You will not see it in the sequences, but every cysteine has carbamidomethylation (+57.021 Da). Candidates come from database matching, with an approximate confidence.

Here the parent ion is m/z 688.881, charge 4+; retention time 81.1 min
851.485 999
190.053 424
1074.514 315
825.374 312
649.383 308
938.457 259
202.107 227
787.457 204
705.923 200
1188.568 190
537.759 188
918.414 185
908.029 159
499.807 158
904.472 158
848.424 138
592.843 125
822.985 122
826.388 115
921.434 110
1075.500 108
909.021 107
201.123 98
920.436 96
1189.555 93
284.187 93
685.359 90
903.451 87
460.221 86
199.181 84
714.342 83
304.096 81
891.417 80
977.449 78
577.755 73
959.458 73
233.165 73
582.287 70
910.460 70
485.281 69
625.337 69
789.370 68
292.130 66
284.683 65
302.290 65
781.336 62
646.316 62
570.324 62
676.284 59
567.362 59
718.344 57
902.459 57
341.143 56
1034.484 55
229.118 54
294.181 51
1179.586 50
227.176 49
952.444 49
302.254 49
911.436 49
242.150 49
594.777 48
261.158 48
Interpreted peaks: 851.485 y15²⁺, 825.374 b7, 649.383 y11²⁺, 938.457 b8, 787.457 y13²⁺, 705.923 y12²⁺, 908.029 y16²⁺, 499.807 y8²⁺, 592.843 y10²⁺, 822.985 y14²⁺, 921.434 b8-NH3, 920.436 b8-H2O, 582.287 b5, 910.460 a8, 292.130 GAY internal, 1179.586 b11, 242.150 IGA internal
Suggested sequence: [-17.0265]-QNLKDDQLIGAYILADSIKEPLRR
Est. probability: 90%
Molecular formula: C122H202N34O38 | Explained intensity: 42% | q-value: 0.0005 | From protein: Chaperonin GroEL, chloroplastic (groEL, D1J773) | Protein positions: 431-454 | Protein's organism: Ectocarpus siliculosus | Neutral mass: 2751.495 Da

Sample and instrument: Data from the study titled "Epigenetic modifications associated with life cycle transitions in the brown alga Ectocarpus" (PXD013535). The biological source of the sample is Ectocarpus siliculosus. Recorded for this sample: strain: Ec32; material: histones from isolated nuclei; extract: acid-extracted histones, SDS-PAGE gel band, protease digest. The protease here was trypsin. Tandem mass spectra were obtained on Q Exactive HF-X by means of HCD fragmentation.